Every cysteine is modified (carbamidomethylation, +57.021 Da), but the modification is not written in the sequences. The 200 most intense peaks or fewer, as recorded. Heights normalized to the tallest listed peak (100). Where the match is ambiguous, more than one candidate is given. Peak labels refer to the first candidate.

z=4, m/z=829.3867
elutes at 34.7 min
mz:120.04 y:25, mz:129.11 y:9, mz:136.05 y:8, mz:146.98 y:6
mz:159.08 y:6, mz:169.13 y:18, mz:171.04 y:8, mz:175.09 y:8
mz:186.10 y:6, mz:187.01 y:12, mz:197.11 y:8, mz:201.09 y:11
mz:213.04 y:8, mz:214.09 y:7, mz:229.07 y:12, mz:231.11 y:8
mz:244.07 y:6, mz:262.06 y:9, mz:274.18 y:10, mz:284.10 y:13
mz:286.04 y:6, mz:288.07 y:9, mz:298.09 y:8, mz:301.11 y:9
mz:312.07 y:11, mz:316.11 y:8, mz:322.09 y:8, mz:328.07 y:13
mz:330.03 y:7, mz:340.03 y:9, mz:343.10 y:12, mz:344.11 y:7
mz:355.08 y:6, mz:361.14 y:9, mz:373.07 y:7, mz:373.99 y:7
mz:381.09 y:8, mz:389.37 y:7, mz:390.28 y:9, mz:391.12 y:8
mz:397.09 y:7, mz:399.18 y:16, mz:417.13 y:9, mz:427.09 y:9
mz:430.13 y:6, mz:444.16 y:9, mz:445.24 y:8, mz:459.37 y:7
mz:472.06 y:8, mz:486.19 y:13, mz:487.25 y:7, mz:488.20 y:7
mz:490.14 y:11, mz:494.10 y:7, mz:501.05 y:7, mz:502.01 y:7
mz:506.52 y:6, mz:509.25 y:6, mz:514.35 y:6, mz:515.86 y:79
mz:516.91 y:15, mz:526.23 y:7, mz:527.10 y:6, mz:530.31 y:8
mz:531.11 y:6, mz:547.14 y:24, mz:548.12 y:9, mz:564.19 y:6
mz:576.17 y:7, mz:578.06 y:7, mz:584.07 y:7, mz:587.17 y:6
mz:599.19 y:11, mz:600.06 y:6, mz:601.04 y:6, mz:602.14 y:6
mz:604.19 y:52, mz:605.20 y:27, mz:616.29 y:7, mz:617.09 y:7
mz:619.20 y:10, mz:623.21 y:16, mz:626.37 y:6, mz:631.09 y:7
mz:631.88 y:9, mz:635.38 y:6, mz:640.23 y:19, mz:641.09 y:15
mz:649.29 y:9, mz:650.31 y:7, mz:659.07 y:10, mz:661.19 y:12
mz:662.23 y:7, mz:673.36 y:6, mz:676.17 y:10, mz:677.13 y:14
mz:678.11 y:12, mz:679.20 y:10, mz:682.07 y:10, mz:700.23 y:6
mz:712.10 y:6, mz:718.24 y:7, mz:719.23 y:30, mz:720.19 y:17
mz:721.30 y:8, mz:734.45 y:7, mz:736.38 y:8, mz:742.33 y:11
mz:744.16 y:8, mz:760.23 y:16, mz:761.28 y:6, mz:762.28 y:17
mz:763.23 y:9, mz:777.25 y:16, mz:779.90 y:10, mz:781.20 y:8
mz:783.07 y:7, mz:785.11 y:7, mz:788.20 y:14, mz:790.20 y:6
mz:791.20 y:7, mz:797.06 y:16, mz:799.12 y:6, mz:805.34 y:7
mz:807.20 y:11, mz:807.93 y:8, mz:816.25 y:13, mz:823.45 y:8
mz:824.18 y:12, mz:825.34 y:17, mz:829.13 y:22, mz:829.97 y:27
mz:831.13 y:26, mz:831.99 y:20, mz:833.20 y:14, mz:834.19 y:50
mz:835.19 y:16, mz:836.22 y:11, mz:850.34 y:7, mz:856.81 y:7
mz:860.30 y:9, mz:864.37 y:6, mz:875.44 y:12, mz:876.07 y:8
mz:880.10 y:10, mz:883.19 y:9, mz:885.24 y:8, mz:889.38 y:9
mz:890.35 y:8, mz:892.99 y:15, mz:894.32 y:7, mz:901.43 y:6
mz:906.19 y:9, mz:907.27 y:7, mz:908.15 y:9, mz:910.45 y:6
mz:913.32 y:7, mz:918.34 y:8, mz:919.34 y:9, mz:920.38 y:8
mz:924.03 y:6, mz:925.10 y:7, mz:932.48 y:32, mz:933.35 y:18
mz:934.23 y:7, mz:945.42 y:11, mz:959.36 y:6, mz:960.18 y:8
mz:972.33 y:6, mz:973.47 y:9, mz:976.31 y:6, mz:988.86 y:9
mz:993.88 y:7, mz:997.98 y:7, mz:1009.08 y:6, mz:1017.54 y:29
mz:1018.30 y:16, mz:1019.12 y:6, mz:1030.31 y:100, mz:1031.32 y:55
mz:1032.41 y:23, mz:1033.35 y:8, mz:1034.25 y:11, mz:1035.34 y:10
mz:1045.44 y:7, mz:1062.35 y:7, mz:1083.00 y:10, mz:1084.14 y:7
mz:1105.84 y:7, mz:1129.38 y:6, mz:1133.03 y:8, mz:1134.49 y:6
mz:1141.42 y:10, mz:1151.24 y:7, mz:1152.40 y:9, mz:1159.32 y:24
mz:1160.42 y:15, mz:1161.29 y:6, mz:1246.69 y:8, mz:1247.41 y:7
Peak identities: imm(F) = 120.04; imm(Y) = 136.05; b2+ = 171.04; b3+ = 284.10; y2+ = 322.09; b4-H2O+ = 381.09; b4+ = 399.18; b5+ = 486.19; y10++ = 515.86; y5+ = 547.14; y5+ 13C = 548.12; y6-NH3+ = 587.17; b6+ = 599.19; y6+ = 604.19; y6+ 13C = 605.20; y7+ = 719.23; y7+ 13C = 720.19; y14++ or b15-H2O++ = 760.23; b7+ = 762.28; b7+ 13C = 763.23; y8+ = 834.19; y8+ 13C = 835.19; y16++ or b17-H2O++ = 889.38; y9+ = 933.35; y9+ 13C = 934.23; y10+ = 1030.31; y10+ 13C = 1031.32; y11-H2O+ = 1141.42; y11+ = 1159.32; y11+ 13C = 1160.42
Sequence: LGLDSLYAGCTEVTGEEFNVEPVDDGPGAFR (0.99)
Theoretical neutral mass: 3313.5085 Da; Backbone bonds with an ion: 14 of 30; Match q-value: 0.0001; Order not fixed by the main ion series: L1-G2, A8-V20, P27-A29, F30-R31

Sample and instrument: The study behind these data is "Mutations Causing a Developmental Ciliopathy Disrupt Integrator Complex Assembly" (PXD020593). The study covers Drosophila melanogaster and Homo sapiens. Conditions of this sample: strain: S2. The proteins were cleaved with trypsin. Instrument for these spectra: Orbitrap Fusion. The fragment scans are low resolution (about ±0.5 m/z).